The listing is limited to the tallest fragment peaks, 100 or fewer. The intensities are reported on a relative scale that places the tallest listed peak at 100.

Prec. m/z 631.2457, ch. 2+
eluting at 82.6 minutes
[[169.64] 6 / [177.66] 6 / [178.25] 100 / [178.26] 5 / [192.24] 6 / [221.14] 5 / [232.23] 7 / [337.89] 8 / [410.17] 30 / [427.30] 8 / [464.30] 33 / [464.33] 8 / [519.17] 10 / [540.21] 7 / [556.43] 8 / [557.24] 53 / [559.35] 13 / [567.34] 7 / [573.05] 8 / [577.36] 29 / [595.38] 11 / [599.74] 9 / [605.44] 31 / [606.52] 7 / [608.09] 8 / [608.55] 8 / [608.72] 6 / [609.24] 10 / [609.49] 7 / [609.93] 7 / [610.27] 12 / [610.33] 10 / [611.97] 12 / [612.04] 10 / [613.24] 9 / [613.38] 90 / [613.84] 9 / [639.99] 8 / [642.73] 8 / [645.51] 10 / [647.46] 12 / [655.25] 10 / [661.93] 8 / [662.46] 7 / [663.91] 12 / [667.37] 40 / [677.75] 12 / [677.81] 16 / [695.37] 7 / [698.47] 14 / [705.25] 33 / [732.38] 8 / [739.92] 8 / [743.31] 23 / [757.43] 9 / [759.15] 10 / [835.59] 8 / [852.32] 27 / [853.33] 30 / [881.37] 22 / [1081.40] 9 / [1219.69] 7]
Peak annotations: {"y3": 410.17, "y4": 557.24, "y5": 743.31, "b4": 519.17, "b5": 705.25, "b6": 852.32, "y4-NH3": 540.21}
Suggested sequence: EEMEWFNNY - very likely
Modifications: none
Calculated monoisotopic mass: 1260.4757 Da
Precursor mass error: +0.9 ppm
Matched intensity: 19%
Bond coverage: 3 of 8
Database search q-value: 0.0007
Protein match: DNA replication complex GINS protein PSF1 (GINS1, Q14691)
Measured neutral mass: 1260.477 Da

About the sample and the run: This sample is of Homo sapiens origin. Experimental condition: material: CD34-enriched hematopoietic progenitor cells from mobilized blood; clinical group: benign (no hematological malignancy); extract: HLA class I peptides (W6/32 immunoaffinity); method: nano-LC-MS/MS, Orbitrap Fusion Lumos, CID, positive. The peptides were not produced by a protease digestion step. Peptide fragmentation: CID.